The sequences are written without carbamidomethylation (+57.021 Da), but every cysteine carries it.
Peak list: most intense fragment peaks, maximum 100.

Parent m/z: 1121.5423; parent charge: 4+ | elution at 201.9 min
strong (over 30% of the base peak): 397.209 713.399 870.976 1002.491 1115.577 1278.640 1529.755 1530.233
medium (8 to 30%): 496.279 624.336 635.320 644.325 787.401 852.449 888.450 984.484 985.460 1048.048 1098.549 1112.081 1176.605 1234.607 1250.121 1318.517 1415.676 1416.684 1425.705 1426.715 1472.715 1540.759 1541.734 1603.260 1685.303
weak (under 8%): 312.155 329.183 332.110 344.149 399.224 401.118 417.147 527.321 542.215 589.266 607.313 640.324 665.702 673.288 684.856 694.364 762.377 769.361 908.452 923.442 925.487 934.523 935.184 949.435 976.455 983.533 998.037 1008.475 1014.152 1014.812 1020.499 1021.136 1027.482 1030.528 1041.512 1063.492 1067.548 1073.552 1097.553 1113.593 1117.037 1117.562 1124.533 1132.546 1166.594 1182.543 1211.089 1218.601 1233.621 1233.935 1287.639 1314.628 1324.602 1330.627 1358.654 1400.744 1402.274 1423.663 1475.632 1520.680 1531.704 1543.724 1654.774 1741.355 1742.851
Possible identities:
1. ALVDKWPDFNTVVVRPQEQEM[Oxidation]TDDLDFYINTYQVYSK	99%
Mods: oxidation on M21 | Molecular formula: C203H300N48O65S | Mass error: +0.8 ppm | Share of listed intensity explained: 61% | Backbone bonds with an ion: 21 of 36 | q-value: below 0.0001 | Protein: Glycine N-acyltransferase (Glyat, Q91XE0) | Taxon: Mus musculus
Explained peaks: {"internal INT": 329.183, "internal TDD": 332.110, "internal DDL": 344.149, "y_3": 397.209, "b_4": 399.224, "y_4": 496.279, "b_5": 527.321, "y_5-NH3": 607.313, "y_5": 624.336, "b_11-H2O++": 635.320, "b_11++": 644.325, "b_12-H2O++": 684.856, "b_6": 713.399, "y_6": 787.401, "b_15++": 870.976, "y_7": 888.450, "b_8-NH3": 908.452, "b_8": 925.487, "b_17++": 983.533, "y_8-H2O": 984.484, "y_8-NH3": 985.460, "y_8": 1002.491, "b_18++": 1048.048, "y_9-H2O": 1097.553, "y_9-NH3": 1098.549, "b_19++": 1112.081, "y_9": 1115.577, "parent-H2O++++": 1117.037, "b_20++": 1176.605, "b_21++": 1250.121, "y_10": 1278.640, "b_11": 1287.639, "b_24++": 1415.676, "y_11": 1425.705, "y_11 13C": 1426.715, "b_27++": 1603.260, "b_29++": 1741.355}

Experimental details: The specimen is from Mus musculus. Sample details: material: primary hepatocytes; genotype: liver-specific Cluh knockout. Proteins were digested with trypsin. Setup: Q Exactive, HCD.